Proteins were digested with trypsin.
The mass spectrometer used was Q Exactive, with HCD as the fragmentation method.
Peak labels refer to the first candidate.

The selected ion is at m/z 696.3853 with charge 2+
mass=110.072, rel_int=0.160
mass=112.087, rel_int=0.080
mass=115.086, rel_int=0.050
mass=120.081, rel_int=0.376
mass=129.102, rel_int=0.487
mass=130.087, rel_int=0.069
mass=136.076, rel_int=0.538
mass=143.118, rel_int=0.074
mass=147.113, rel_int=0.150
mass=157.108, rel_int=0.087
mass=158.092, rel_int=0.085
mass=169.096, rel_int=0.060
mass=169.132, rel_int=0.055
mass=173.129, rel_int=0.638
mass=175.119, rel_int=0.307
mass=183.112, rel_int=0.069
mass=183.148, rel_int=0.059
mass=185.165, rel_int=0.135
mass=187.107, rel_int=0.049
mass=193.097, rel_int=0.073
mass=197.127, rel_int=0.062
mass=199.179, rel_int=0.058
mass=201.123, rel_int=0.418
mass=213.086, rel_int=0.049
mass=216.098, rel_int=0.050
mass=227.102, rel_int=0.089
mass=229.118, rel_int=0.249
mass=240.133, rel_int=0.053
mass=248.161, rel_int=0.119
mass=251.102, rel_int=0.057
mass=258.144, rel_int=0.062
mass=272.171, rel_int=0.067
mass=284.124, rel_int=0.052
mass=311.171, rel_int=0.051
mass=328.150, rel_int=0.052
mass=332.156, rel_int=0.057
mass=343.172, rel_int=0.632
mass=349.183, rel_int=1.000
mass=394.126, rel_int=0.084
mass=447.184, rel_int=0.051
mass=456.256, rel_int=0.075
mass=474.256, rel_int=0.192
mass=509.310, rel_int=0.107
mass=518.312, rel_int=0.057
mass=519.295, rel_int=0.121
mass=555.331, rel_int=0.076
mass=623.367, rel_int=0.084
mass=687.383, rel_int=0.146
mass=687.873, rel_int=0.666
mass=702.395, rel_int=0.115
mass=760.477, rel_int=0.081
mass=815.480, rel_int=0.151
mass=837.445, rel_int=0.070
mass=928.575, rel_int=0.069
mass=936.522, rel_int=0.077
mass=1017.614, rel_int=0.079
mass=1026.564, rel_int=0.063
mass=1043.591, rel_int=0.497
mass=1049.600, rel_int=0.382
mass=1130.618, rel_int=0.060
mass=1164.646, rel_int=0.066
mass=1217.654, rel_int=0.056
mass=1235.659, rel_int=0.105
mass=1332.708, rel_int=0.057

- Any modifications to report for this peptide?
  Nope.

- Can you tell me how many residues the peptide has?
  It contains 12 residues.

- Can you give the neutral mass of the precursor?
  It comes to 1390.756 Da, via (m/z − 1.00728) × 2.

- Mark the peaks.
  y3 349.18; prec-NH3++ 687.87; b3 343.17; b9 1043.59; int DL-CO 201.12; y9 1049.60; immonium F 120.08; y1 175.12; int DL 229.12; b7 815.48; prec-H2O++ 687.38; b6 702.40; y11 1235.66; y1-H2O 157.11; y1-NH3 158.09; immonium R-NH3 112.09; y8 936.52; b5 555.33; b4 456.26; y7 837.45; b9-NH3 1026.56; b10 1130.62; y3-NH3 332.16; b11 1217.65; y4-NH3 447.18

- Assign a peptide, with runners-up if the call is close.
  RADLVFIIDSSR, confident

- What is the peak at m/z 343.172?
  m/z 343.172 is b3: the first 3 residues (RAD), charge 1+.

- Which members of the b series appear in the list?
  b3, b4, b5, b6, b7, b9, b10 and b11.